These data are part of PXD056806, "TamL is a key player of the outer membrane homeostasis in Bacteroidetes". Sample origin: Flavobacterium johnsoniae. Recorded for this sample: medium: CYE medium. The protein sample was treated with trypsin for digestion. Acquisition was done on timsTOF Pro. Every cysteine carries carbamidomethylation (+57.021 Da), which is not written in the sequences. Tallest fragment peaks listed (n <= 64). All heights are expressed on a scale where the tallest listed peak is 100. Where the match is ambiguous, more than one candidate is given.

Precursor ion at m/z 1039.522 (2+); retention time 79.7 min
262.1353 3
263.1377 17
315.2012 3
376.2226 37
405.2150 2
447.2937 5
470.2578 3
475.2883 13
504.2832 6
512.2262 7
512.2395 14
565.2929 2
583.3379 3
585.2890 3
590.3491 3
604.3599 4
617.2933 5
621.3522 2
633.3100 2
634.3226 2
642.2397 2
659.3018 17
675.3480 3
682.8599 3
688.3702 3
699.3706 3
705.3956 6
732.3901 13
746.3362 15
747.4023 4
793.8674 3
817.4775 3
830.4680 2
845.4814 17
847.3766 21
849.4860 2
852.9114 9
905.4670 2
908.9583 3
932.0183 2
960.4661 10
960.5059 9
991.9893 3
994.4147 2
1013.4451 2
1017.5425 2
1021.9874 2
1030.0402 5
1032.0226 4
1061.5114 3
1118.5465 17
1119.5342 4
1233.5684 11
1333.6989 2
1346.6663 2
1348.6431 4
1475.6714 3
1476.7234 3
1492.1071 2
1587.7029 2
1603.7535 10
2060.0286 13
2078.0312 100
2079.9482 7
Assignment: VYLVQELDGTLTSFSYDK [very strong, 99%]
Molecular formula: C95H144N20O32 | Calculated mass: 2077.0256 Da | Cleavages seen: 14 of 17 | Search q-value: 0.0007 | Neutral mass: 2077.029 Da | Peptide ends: one end was not made by the enzyme
Identified fragments: 262.1353 y2 | 263.1377 b2 | 376.2226 b3 | 447.2937 a4 | 470.2578 internal-LVQE | 475.2883 b4 | 504.2832 internal-YLVQ | 512.2395 y4 | 617.2933 y11(2+) | 659.3018 y5 | 732.3901 b6 | 746.3362 y6 | 793.8674 y14-NH3(2+) | 817.4775 a7 | 845.4814 b7 | 847.3766 y7 | 960.4661 y8 | 960.5059 b8 | 1017.5425 b9 | 1061.5114 y9 | 1118.5465 y10 | 1233.5684 y11 | 1346.6663 y12 | 1475.6714 y13 | 1603.7535 y14 | 2078.0312 precursor